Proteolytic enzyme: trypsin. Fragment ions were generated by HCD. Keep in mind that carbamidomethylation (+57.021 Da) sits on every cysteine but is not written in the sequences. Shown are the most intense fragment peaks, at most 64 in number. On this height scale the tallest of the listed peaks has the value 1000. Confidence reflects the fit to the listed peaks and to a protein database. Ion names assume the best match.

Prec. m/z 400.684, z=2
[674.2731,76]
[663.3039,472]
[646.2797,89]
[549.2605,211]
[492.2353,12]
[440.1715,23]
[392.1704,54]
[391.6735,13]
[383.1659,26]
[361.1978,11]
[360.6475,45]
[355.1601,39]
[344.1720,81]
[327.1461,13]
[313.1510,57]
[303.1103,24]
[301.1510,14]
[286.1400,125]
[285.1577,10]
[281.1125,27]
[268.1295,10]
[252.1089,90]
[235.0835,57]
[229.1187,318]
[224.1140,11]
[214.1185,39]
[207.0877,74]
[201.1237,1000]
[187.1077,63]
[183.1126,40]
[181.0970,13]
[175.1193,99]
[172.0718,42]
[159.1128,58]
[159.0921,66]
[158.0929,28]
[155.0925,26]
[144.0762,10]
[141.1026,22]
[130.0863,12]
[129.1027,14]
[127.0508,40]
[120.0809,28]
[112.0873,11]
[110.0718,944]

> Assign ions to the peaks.
175.1193 y1 | 361.1978 y2 | 492.2353 y3 | 549.2605 y4 | 663.3039 y5 | 252.1089 b2 | 440.1715 b4 | 158.0929 y1-NH3 | 344.1720 y2-NH3 | 646.2797 y5-NH3 | 235.0835 b2-NH3 | 224.1140 a2 | 392.1704 precursor-NH3(2+) | 144.0762 internal NG-CO | 172.0718 internal NG | 303.1103 internal NGM | 110.0718 imm H | 112.0873 imm R-NH3 | 159.0921 imm W

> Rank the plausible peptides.
HNGMWR [99%]

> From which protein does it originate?
Plasma kallikrein (KLKB1, P03952), residues 586 to 591.

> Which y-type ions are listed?
y1, y2, y3, y4 and y5.